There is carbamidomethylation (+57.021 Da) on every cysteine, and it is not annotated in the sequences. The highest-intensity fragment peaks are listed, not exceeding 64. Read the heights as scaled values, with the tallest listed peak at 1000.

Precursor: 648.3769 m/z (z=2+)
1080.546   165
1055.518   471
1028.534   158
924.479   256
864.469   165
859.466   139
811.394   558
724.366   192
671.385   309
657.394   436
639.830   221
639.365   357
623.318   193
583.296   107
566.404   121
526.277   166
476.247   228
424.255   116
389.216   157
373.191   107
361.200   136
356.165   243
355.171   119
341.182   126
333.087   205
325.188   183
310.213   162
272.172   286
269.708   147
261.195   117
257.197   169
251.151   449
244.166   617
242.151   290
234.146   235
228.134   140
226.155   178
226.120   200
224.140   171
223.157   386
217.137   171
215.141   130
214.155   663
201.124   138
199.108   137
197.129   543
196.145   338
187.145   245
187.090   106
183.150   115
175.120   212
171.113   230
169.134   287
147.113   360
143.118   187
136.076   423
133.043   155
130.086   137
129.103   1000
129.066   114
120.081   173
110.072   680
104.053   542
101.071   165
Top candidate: HLQFIPQVVSK 0.99
Formula: C61H98N16O15 | Share of listed intensity explained: 31% | Backbone bonds with an ion: 6 of 10
Fragment assignments: {"147.113": "y1 +K", "234.146": "y2 +S", "657.394": "y6", "251.151": "b2 +HL", "526.277": "b4 +QF", "639.365": "b5 +I", "864.469": "b7 +PQ", "129.103": "y1-H2O", "130.086": "y1-NH3", "361.200": "b3-H2O", "223.157": "a2", "325.188": "internal PQV", "424.255": "internal PQVV", "101.071": "Imm-Q", "110.072": "Imm-H", "120.081": "Imm-F"}

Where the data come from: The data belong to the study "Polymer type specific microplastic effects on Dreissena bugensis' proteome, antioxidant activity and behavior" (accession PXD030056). The specimen is from Dreissena rostriformis bugensis. The sample: material: digestive gland. Protein digestion was performed with trypsin. Data acquired on Q Exactive HF-X.